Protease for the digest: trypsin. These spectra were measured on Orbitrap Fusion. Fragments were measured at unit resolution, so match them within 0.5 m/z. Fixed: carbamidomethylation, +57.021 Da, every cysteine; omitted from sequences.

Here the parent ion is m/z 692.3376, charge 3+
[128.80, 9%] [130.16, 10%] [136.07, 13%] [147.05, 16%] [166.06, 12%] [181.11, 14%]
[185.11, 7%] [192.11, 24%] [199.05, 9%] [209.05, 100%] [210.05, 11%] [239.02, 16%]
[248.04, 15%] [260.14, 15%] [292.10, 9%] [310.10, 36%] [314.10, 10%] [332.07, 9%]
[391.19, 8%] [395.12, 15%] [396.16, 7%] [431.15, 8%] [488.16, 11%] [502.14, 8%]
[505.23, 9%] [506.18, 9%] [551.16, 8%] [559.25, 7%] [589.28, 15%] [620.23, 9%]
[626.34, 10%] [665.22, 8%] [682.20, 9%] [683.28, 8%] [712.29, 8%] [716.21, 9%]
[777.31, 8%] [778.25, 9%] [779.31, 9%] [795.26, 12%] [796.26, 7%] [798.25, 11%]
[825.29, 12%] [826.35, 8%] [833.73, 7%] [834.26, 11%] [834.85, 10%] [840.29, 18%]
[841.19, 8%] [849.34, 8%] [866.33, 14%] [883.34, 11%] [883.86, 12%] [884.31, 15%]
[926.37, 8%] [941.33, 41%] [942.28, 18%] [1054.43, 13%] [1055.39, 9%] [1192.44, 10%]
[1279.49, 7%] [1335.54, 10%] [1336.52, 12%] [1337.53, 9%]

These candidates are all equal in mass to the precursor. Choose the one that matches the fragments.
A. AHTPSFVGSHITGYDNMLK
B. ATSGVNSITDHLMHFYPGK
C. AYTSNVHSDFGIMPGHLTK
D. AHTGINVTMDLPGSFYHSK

Candidate A. Number of matched b and y ions: 16 for A, 2 for B, 7 for C and 6 for D.

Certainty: very high, 99%
Explained peaks: 136.07: imm(Y), 147.05: y1, 181.11: a2, 209.05: b2, 248.04: b5++, 260.14: y2, 292.10: b3-H2O, 310.10: b3, 391.19: y3, 488.16: y4-NH3, 502.14: b10-H2O++, 505.23: y4, 589.28: y16+++, 620.23: y5, 712.29: a7, 833.73: b16-H2O++, 834.85: y15++, 840.29: y7, 841.19: y7 isotope, 866.33: b9-H2O, 883.86: y16++, 884.31: b9, 941.33: y8, 942.28: y8 isotope, 1054.43: y9, 1055.39: y9 isotope, 1335.54: y12